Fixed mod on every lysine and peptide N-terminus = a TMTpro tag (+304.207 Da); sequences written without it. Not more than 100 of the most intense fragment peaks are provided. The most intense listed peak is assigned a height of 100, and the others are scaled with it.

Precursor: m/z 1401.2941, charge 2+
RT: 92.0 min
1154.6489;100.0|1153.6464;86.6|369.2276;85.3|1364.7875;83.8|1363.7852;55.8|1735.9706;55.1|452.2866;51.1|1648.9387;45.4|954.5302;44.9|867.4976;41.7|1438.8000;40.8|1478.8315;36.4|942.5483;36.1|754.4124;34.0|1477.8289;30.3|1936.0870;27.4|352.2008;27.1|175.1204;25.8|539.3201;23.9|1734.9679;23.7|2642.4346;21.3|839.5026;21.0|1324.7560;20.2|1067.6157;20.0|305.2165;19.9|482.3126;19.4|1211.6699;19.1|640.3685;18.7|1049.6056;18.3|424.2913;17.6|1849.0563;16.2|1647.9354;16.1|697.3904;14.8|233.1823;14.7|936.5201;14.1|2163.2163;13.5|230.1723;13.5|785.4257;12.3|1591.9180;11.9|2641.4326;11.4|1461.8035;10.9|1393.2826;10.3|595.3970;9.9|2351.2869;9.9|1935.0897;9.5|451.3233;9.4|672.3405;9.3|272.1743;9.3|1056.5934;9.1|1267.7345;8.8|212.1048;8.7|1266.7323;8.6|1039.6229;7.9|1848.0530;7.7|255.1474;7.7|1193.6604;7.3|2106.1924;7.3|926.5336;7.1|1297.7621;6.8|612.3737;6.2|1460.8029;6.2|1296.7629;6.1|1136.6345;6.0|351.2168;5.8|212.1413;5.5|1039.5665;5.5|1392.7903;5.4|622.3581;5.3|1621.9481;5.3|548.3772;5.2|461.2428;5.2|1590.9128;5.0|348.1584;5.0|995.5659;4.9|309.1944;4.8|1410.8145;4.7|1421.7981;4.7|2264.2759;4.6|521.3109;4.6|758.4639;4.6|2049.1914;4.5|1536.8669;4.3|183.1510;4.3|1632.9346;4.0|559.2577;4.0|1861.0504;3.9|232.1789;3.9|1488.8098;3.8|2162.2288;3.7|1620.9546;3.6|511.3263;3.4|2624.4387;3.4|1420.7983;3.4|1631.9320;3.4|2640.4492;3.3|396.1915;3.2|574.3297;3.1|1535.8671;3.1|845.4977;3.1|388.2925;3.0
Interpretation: FSTGGLSISGLNPLPNPSYLLPPR, very strong
Elemental formula: C123[13C]7H206N30[15N]2O36
Precursor error: +10.3 ppm
Intensity explained: 82%
Cleavages seen: 23 of 23
From protein: Alpha-internexin (Ina, P46660)
Protein positions: 407-430
Organism: Mus musculus
Interpreted peaks:
b9 1154.6489
y10 1153.6464
y3 369.2276
y12+i 1364.7875
y12 1363.7852
b1 452.2866
b14 1648.9387
b7 954.5302
b6 867.4976
b12 1438.8000
y13+i 1478.8315
y8 942.5483
b5 754.4124
y13 1477.8289
y3-NH3 352.2008
y1 175.1204
b2 539.3201
y16 1734.9679
a6 839.5026
b11 1324.7560
b8 1067.6157
cleaved tag 305.2165
y4 482.3126
b10 1211.6699
b3 640.3685
b8-H2O 1049.6056
a1 424.2913
y17+i 1849.0563
y15 1647.9354
b4 697.3904
b7-H2O 936.5201
y13-NH3+i 1461.8035
p-NH3^2+i 1393.2826
y5 595.3970
y18 1935.0897
internal PNPSYL 672.3405
y2 272.1743
y9 1056.5934
y11+i 1267.7345
internal NP 212.1048
y11 1266.7323
a8 1039.6229
y17 1848.0530
y2-NH3 255.1474
b10-H2O 1193.6604
a7 926.5336
a11+i 1297.7621
a3 612.3737
y13-NH3 1460.8029
a11 1296.7629
b9-H2O 1136.6345
y3-H2O 351.2168
y9-NH3 1039.5665
p-NH3^2 1392.7903
b3-H2O 622.3581
internal PSYL 461.2428
y14 1590.9128
internal PSY 348.1584
b12-H2O+i 1421.7981
b2-H2O 521.3109
y6 758.4639
internal PNPSY 559.2577
y21 2162.2288
a2 511.3263
b12-H2O 1420.7983
internal PNPS 396.1915
internal PSYLL 574.3297
y7 845.4977

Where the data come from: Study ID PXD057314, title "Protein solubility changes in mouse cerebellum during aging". Biological source: Mus musculus. The study examines how protein solubility in mouse cerebellum changes with age, profiling soluble and insoluble (insolubilome) tissue fractions. Samples were pooled in one 18-plex TMT set, and each run is one basic pH reverse phase fraction of that pooled mix. Sample conditions: run type: fraction series; material: cerebellum; fraction: 42. The proteins were cleaved with trypsin. Spectra were acquired by HCD fragmentation; the instrument was Orbitrap Exploris 480.